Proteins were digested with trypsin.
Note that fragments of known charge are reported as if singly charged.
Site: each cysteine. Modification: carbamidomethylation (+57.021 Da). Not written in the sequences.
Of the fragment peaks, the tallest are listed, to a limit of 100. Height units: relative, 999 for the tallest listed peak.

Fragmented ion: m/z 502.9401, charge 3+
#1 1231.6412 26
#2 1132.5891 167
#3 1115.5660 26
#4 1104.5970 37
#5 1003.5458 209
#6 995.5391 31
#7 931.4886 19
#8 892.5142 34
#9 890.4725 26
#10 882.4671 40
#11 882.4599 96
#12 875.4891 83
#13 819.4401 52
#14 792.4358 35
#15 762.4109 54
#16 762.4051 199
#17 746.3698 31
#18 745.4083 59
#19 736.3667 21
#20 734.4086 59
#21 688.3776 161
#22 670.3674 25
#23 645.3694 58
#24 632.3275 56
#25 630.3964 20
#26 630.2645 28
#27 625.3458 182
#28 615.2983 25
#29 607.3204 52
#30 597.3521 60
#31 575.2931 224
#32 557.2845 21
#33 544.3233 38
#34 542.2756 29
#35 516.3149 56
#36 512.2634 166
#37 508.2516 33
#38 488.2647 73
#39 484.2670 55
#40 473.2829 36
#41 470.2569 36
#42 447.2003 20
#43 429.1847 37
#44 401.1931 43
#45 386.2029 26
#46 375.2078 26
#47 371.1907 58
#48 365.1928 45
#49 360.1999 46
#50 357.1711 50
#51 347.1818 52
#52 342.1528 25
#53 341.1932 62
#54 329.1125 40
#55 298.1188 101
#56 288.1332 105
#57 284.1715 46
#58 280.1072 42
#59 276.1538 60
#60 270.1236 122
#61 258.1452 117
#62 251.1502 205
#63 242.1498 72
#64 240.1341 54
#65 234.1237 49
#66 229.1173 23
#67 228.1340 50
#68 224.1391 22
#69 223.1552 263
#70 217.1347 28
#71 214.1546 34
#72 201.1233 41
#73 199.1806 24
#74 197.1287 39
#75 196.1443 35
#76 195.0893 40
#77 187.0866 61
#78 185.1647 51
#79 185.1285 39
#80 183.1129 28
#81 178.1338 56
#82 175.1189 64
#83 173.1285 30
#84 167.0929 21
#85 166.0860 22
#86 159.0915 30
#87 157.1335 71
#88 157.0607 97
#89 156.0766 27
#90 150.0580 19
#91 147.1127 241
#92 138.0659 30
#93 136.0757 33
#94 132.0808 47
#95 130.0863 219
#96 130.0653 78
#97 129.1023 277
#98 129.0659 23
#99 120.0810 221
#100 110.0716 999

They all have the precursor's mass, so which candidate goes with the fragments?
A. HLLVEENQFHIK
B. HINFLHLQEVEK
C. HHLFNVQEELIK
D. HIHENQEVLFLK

Result: B, HINFLHLQEVEK. How many b and y ions match? 3 for A, 13 for B, 2 for C and 2 for D.

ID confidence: 99%
Fragment ions: 110.0716 H immonium, 129.1023 y1-H2O, 223.1552 a2, 147.1127 y1, 120.0810 F immonium, 130.0863 y1-NH3, 1003.5458 b8, 251.1502 b2, 762.4051 b6, 625.3458 b5, 1132.5891 b9, 512.2634 b4, 258.1452 y2-H2O, 875.4891 b7, 242.1498 int LQ, 276.1538 y2, 597.3521 a5, 745.4083 y6, 734.4086 a6, 371.1907 int LQE, 632.3275 y5, 484.2670 a4, 347.1818 b3-H2O, 228.1340 int IN, 365.1928 b3, 201.1233 int EV-CO, 882.4671 y7, 1104.5970 a9, 470.2569 int LQEV, 214.1546 int LQ-CO, 508.2516 int HLQE, 1115.5660 b9-NH3, 615.2983 y5-NH3, 229.1173 int EV